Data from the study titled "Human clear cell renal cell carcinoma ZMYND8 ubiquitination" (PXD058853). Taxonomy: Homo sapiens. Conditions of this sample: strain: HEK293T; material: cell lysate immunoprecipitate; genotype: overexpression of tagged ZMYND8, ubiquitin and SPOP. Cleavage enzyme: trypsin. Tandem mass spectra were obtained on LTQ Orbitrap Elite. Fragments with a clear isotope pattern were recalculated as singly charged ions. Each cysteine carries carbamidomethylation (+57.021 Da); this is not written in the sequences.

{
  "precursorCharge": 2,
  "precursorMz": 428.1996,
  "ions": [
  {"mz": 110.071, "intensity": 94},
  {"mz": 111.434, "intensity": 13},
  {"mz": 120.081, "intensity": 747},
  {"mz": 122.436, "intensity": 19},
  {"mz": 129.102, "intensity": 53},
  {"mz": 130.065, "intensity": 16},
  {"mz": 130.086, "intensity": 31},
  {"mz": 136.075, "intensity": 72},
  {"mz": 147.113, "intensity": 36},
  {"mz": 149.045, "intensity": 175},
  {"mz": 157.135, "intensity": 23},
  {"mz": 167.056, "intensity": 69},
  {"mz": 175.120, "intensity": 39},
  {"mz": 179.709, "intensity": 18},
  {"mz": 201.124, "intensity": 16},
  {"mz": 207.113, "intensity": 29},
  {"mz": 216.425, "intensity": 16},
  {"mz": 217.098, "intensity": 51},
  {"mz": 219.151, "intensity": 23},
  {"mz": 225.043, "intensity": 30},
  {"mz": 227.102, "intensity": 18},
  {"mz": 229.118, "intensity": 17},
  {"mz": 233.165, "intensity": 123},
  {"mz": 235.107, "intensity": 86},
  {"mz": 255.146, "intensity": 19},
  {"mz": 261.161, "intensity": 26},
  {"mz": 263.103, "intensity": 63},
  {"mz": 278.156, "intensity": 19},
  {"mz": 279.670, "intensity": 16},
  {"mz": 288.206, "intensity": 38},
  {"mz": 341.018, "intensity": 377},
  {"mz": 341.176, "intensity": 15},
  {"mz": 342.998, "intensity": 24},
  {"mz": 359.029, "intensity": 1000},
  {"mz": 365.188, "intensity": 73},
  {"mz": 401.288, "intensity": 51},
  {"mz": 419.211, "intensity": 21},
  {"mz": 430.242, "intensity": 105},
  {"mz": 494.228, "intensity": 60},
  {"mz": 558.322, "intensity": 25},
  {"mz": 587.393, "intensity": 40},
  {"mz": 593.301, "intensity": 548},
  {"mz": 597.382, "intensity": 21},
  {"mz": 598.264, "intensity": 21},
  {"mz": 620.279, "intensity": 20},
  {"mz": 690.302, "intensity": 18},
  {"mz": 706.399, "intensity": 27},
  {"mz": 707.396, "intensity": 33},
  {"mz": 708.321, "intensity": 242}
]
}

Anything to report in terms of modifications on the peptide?
No, none.

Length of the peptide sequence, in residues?
Length: 7 residues.

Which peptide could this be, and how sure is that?
FDVESMK (99%)

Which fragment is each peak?
120.08 -> immonium F | 129.10 -> y1-H2O+ | 130.09 -> y1-NH3+ | 147.11 -> y1+ | 201.12 -> internal VE-CO | 229.12 -> internal VE | 235.11 -> a2+ | 263.10 -> b2+ | 278.16 -> y2+ | 365.19 -> y3+ | 494.23 -> y4+ | 593.30 -> y5+ | 690.30 -> y6-H2O+ | 708.32 -> y6+